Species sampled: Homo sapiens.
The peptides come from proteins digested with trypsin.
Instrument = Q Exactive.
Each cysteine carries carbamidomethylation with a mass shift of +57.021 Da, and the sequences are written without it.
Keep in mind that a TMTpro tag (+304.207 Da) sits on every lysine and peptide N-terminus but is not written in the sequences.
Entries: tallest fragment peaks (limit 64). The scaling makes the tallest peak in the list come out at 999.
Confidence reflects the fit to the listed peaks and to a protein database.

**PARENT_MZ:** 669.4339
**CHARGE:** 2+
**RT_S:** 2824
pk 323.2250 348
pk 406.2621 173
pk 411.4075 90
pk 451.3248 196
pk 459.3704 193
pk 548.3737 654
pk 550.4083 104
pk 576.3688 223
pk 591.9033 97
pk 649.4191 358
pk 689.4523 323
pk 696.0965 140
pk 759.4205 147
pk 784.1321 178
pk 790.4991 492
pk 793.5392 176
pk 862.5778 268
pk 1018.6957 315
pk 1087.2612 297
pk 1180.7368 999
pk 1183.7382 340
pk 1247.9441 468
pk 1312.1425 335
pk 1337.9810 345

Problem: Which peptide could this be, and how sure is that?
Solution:
1. TGLITPK - 98%

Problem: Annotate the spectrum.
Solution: [(451.3248, "y1"), (548.3737, "y2"), (649.4191, "y3"), (406.2621, "b1"), (576.3688, "b3"), (689.4523, "b4"), (790.4991, "b5")]

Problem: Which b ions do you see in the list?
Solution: b1, b3, b4 and b5.

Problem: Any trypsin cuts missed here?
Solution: Count: 0.

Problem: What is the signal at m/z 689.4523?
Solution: The signal at m/z 689.4523 corresponds to b4, namely the first 4 residues (TGLI), charge 1+.

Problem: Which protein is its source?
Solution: DNA mismatch repair protein Msh6 (MSH6, P52701), residues 924 to 930.